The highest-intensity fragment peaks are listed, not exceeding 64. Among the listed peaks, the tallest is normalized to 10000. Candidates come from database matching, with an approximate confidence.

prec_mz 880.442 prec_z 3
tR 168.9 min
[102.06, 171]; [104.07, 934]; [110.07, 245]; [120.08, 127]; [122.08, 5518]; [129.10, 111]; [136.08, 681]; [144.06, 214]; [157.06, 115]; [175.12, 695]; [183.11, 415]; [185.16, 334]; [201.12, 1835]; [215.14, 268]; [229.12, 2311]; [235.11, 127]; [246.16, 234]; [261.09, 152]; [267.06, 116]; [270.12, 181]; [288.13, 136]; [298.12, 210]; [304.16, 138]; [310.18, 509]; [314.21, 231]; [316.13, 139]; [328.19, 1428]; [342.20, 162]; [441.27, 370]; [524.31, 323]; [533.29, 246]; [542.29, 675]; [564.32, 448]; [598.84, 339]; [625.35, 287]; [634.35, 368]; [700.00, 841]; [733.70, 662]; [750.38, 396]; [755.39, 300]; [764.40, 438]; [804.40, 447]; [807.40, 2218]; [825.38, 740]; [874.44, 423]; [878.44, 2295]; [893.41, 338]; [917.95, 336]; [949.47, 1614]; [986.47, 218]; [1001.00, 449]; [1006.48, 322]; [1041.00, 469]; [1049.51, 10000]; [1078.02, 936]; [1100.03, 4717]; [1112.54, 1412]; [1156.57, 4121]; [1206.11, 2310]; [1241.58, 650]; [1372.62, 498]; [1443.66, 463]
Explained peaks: nothing assigned
Assignment: unknown
Observed mass: 2638.304 Da

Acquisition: The specimen is from Arabidopsis thaliana. The proteins were cleaved with trypsin. Mass spectrometer: Orbitrap Exploris 480.